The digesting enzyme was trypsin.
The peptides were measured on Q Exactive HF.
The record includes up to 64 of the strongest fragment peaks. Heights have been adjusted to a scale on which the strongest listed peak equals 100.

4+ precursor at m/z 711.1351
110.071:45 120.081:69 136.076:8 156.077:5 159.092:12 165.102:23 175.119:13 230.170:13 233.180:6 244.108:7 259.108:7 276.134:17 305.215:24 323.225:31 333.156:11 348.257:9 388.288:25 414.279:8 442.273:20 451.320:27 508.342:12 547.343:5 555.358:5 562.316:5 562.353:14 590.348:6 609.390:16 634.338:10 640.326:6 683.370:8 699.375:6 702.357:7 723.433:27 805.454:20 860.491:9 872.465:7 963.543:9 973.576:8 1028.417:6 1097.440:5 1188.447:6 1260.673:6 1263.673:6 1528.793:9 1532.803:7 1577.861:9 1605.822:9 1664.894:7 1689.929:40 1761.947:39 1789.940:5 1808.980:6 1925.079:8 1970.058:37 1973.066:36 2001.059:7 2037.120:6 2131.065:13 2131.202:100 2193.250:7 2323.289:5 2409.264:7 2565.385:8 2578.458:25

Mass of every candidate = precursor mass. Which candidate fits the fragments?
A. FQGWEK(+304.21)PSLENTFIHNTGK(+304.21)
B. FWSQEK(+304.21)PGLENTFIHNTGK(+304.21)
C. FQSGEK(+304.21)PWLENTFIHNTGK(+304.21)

Result: A, FQGWEK(+304.21)PSLENTFIHNTGK(+304.21). In terms of matched b and y ions, the counts are 12 for A, 7 for B and 8 for C.

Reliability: firm
Assignments:
110.071: H immonium
120.081: F immonium
159.092: W immonium
259.108: b2-17
276.134: b2
305.215: whole tag
333.156: b3
451.320: y1
508.342: y2
609.390: y3
723.433: y4
805.454: int. GWEK(+304.21)
860.491: y5
872.465: y13-18^2
973.576: y6
1577.861: y11
1664.894: y12
1761.947: y13
2323.289: y15